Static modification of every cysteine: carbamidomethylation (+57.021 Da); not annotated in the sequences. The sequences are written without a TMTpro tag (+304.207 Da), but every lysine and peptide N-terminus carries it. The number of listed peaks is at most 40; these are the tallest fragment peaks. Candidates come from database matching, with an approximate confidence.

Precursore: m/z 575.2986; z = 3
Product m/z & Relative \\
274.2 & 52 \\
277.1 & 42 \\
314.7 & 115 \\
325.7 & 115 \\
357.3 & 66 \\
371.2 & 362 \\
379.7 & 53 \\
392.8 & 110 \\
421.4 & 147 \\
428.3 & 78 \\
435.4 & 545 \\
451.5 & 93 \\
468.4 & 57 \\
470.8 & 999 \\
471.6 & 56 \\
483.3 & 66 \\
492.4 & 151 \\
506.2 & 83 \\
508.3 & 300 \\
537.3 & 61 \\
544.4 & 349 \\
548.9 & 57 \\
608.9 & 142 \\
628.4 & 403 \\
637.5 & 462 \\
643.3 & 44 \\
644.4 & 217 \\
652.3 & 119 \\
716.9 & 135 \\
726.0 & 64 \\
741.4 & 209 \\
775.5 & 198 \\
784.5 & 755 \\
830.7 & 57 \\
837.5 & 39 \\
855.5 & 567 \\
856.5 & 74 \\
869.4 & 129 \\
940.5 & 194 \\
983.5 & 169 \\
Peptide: YCIQAFESFVR
Match confidence: secure
Other contenders: none found
Mods: only the fixed ones
Precursor error: +0.9 ppm
Backbone bonds with an ion: 10 of 10
Source protein: Cullin-associated NEDD8-dissociated protein 1 (Cand1, Q6ZQ38)
Protein positions: 274-284
Taxon: Mus musculus
Fragment matches:
274.2,y2
314.7,b2^2+
371.2,b3^2+
392.8,y6^2+
421.4,y3
428.3,y7^2+
468.4,b1
470.8,b5^2+
483.3,y8-H2O^2+
492.4,y8^2+
508.3,y4
544.4,b6^2+
548.9,y9^2+
608.9,b7^2+
628.4,b2
637.5,y5
643.3,b8-H2O^2+
652.3,b8^2+
716.9,b9-H2O^2+
726.0,b9^2+
741.4,b3
775.5,b10^2+
784.5,y6
837.5,y7-H2O
855.5,y7
856.5,y7 13C
869.4,b4
940.5,b5
983.5,y8

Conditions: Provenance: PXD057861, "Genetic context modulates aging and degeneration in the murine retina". Sample: Mus musculus. Sample details: material: retina; mixed conditions: nine mouse strains at 4, 12 and 18 months, both sexes, plus pooled carrier channel. Protein cleavage by trypsin. Spectra were recorded on Orbitrap Eclipse using CID fragmentation. Fragment masses are of low resolution, good to about 0.5 m/z.